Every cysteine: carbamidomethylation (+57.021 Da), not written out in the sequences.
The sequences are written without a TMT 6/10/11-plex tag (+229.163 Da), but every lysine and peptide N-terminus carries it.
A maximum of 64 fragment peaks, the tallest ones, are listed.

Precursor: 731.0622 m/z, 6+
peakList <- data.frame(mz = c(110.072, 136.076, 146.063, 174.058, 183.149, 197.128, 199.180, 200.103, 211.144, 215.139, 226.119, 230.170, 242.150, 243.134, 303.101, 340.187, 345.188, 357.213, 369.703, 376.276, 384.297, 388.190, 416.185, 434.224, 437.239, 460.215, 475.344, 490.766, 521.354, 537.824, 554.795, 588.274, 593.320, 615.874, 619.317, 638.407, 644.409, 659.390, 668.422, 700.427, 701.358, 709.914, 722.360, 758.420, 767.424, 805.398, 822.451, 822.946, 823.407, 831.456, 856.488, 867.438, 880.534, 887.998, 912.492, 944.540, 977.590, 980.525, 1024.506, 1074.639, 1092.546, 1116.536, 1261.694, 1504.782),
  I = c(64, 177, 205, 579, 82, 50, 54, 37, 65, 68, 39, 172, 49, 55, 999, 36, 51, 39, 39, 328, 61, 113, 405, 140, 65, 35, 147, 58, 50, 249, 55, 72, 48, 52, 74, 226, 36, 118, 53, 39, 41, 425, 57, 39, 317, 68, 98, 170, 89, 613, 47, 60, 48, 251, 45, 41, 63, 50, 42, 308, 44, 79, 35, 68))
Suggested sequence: LHEEEIQELQAQIQEQHVQIDVDVSKPDLTAALR (60%) / something unlisted (40%)
Observed mass: 4380.330 Da
Assignments: whole tag at 230.17 | b5++ at 434.22 | b8++ at 619.32 | imm(H) at 110.07 | b5 at 867.44 | b6++ at 490.77 | b7++ at 554.80 | b6 at 980.53 | y8 at 856.49 | b4++ at 369.70 | y11++ at 700.43 | y6 at 644.41

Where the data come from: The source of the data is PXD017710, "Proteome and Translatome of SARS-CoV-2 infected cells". The sample under study is from Homo sapiens. Sample details: run type: fraction series; material: cells; fraction: 4. Protease: trypsin. The fragmentation method was HCD, and the measurements were made on Q Exactive HF.